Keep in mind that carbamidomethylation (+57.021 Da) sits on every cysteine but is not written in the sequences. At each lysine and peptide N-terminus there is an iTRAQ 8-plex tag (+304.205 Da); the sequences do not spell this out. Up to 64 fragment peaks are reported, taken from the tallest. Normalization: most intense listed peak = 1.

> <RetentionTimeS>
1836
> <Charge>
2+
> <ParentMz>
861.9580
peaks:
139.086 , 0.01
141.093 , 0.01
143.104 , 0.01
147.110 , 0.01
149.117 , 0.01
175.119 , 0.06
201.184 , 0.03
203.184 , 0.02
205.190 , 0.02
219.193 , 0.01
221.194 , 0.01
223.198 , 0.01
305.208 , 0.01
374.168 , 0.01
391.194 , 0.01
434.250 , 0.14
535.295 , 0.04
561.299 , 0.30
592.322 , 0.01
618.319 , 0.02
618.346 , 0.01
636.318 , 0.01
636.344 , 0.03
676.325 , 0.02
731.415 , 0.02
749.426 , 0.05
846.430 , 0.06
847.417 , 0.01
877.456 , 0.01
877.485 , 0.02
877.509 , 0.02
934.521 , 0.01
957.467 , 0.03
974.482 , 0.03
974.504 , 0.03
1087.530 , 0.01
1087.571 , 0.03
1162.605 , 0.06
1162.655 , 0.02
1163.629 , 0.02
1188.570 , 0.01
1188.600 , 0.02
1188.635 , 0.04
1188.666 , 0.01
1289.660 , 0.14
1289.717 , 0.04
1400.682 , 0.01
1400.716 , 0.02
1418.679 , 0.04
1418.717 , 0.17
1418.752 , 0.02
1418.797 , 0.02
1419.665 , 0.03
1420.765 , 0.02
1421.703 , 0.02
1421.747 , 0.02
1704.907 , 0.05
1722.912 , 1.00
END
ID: ETTIQGLDGLSER
P(correct): 99%
Other contenders: none in contention
Mods: only the fixed ones; Formula: C65[13C]7H123N20[15N]O27; Calculated mass: 1721.9102 Da; Error: -5.1 ppm; Explained intensity: 72%; Protein: Fructose-bisphosphate aldolase (ALDOB, A0ABI7WN22); Position in protein: 150-162; Organism: Felis catus; Residues whose order the peaks leave open: G9-L10, S11-E12
Peak assignments: 175.12 = y1; 305.21 = intact tag; 374.17 = y3-NH3; 391.19 = y3; 434.25 = b1; 535.30 = b2; 561.30 = y5; 618.35 = b3-H2O; 636.32 = y12-H2O++; 636.34 = b3; 676.33 = y6; 731.42 = b4-H2O; 749.43 = b4; 846.43 = y8; 877.49 = b5; 934.52 = b6; 957.47 = y9-NH3; 974.48 = y9; 1087.57 = y10; 1162.61 = b8; 1188.64 = y11; 1289.66 = y12; 1722.91 = p

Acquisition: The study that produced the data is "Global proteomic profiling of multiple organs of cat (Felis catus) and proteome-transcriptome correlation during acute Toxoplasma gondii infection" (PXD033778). The specimen is from Felis catus. Conditions of this sample: time: 7 days post-infection. Digestion enzyme: trypsin. Spectra were acquired on TripleTOF 5600.